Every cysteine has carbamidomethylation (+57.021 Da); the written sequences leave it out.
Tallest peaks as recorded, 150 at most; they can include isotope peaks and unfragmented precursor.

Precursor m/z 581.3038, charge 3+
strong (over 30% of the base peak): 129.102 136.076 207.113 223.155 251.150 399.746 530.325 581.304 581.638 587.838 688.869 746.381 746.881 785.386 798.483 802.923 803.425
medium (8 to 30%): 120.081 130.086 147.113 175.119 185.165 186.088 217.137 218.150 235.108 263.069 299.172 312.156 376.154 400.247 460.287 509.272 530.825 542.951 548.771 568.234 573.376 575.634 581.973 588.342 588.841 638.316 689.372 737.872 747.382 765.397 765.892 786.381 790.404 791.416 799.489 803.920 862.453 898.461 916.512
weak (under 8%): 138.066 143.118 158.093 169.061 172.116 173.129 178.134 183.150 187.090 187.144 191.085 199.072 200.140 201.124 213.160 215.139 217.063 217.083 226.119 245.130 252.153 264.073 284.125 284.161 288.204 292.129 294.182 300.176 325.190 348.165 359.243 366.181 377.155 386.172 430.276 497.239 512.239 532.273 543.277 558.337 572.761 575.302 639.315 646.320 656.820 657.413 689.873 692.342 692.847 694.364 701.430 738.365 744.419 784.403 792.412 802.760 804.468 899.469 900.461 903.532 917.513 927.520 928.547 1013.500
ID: HLDSDDRVFVQALAR (99%)
Modified residues: none; Elemental formula: C75H120N24O24; Monoisotopic mass: 1740.8907 Da; Mass error: -0.7 ppm; Intensity explained: 55%; Backbone bonds with an ion: 12 of 14; Protein's organism: Frankia alni; Neutral mass: 1740.890 Da
Identified fragments: [(175.12, "y1"), (359.24, "y3"), (430.28, "y4"), (558.34, "y5"), (657.41, "y6"), (804.47, "y7"), (903.53, "y8"), (530.33, "y9^2"), (587.84, "y10^2"), (688.87, "y12^2"), (746.38, "y13^2"), (802.92, "y14^2"), (251.15, "b2"), (366.18, "b3"), (568.23, "b5"), (656.82, "b11^2"), (692.34, "b12^2"), (784.40, "b14^2"), (158.09, "y1-NH3"), (737.87, "y13-NH3^2"), (348.17, "b3-H2O"), (223.16, "a2"), (575.30, "precursor-H2O^3"), (575.63, "precursor-NH3^3"), (581.30, "precursor^3"), (299.17, "VQA internal"), (120.08, "imm. F"), (252.15, "b2 13C"), (300.18, "VQA internal 13C"), (530.83, "y9^2 13C"), (581.64, "precursor^3 13C"), (581.97, "precursor^3 13C2"), (588.34, "y10^2 13C"), (588.84, "y10^2 13C2"), (689.37, "y12^2 13C"), (689.87, "y12^2 13C2"), (692.85, "b12^2 13C"), (746.88, "y13^2 13C"), (747.38, "y13^2 13C2"), (803.43, "y14^2 13C"), (803.92, "y14^2 13C2")]

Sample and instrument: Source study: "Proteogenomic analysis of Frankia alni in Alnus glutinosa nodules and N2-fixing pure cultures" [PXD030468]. The sample was sourced from Frankia alni. The sample: strain: ACN14a. Proteins were subjected to digestion with trypsin. Note that the instrument was Q Exactive HF.